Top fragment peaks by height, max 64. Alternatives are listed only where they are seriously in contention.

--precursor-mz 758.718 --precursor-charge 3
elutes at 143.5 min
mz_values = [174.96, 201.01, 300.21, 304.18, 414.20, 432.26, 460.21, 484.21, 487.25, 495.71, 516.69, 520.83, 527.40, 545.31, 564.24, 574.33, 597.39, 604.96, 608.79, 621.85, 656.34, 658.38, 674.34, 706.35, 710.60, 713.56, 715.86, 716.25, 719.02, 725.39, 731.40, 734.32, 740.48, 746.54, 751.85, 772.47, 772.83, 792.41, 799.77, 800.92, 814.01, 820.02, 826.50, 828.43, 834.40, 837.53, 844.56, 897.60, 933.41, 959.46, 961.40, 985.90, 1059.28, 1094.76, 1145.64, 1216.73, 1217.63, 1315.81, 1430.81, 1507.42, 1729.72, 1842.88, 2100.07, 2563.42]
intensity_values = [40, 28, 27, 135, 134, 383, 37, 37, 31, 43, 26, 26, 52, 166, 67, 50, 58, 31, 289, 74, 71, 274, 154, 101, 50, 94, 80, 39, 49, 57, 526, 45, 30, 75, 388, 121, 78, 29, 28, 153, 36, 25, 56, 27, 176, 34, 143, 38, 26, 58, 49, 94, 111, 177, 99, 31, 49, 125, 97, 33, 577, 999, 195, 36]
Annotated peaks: y2 +ER (304.18), y3 +Q (432.26), y4 +L (545.31), y5 +E (674.34), y6 +G (731.40), y7 +L (844.56), y8 +D (959.46), y11++ +LAV (621.85), b7 (706.35), b8 +Q (834.40), b10++ +PT (516.69), b11 +L (1145.64), b12 +A (1216.73), b12++ (608.79), b13 +V (1315.81), b13++ (658.38), b14 +D (1430.81), b14++ (715.86), b15++ +L (772.47), b16++ +G (800.92), b17 +E (1729.72), b18 +L (1842.88), b19++ +Q (985.90), b20 +E (2100.07), y3-H2O (414.20), y4-H2O (527.40), y5-H2O (656.34), y7-H2O (826.50), b11-H2O++ (564.24), a2 (201.01)
Putative peptide: MPSAVGYQPTLAVDLGELQER
Conf.: 98%
Backbone bonds with an ion: 13 of 20 | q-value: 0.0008 | From protein: ATP synthase subunit beta (atpD, A0A975BXK7) | Organism: Desulfonema magnum | Observed mass: 2273.132 Da | Residues whose order the peaks leave open: M1-Y7, P9-T10

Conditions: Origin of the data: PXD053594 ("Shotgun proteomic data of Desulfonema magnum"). Material from Desulfonema magnum str. Montpellier was analysed. The digestion used trypsin. Instrument | Bruker Daltonics amaZon series. Fragment tolerance: 0.5 m/z.